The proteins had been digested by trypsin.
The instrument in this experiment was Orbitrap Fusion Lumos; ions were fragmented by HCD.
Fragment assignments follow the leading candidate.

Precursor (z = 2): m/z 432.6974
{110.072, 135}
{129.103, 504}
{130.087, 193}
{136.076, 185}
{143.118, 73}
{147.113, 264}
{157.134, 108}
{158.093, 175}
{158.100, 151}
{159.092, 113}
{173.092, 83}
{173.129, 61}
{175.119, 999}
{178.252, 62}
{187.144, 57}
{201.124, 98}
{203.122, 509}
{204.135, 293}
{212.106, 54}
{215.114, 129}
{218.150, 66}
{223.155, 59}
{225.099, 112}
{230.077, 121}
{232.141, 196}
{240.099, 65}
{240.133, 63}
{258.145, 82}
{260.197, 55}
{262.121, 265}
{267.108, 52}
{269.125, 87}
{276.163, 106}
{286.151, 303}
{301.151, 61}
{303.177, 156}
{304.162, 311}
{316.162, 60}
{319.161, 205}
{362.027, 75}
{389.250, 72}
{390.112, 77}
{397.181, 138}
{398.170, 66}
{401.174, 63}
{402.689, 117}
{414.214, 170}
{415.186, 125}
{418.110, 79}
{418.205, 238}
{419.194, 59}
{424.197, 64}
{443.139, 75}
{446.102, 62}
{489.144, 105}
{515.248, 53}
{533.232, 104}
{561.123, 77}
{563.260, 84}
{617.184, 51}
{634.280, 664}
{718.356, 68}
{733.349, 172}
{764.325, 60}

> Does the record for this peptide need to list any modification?
No, none to report.

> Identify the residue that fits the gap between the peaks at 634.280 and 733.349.
A residue mass of 99.068, that of valine (V), matches the observed gap of 99.069.

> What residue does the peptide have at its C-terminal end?
The residue is arginine (R).

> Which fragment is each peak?
175.119,y1
304.162,y2
418.205,y3
533.232,y4
634.280,y5
733.349,y6
158.093,y1-NH3
286.151,y2-H2O
401.174,y3-NH3
203.122,a2

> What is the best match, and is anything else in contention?
MVTDNER (prob. 0.99)

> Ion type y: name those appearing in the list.
y1, y2, y3, y4, y5 and y6.

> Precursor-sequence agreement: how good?
Calculated m/z: 432.6976; error: -0.5 ppm.

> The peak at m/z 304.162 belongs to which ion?
The ion at m/z 304.162 is y2, corresponding to the last 2 residues (ER), charge 1+.